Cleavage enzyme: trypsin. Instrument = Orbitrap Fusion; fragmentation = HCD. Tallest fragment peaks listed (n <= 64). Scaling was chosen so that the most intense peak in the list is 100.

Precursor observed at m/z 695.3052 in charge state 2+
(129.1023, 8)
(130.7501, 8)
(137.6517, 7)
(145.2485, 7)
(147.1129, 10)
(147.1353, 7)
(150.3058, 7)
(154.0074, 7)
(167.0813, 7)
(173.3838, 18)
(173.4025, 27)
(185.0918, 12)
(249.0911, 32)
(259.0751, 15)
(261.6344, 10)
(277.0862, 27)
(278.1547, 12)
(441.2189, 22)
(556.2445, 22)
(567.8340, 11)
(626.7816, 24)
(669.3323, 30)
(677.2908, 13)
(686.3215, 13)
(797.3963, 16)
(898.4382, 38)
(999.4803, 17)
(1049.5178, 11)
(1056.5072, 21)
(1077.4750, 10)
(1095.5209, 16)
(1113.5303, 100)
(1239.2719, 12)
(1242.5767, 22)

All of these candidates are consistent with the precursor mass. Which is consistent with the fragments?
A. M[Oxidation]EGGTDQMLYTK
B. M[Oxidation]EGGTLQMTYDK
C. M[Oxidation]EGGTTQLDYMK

Candidate C. Matched b and y ion counts: 7 for A, 7 for B and 12 for C.

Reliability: firm
What each peak is: 129.1023 is y1-H2O, 147.1129 is y1, 249.0911 is a2, 259.0751 is b2-H2O, 277.0862 is b2, 278.1547 is y2, 441.2189 is y3, 556.2445 is y4, 669.3323 is y5, 797.3963 is y6, 898.4382 is y7, 999.4803 is y8, 1056.5072 is y9, 1095.5209 is y10-H2O, 1113.5303 is y10, 1242.5767 is y11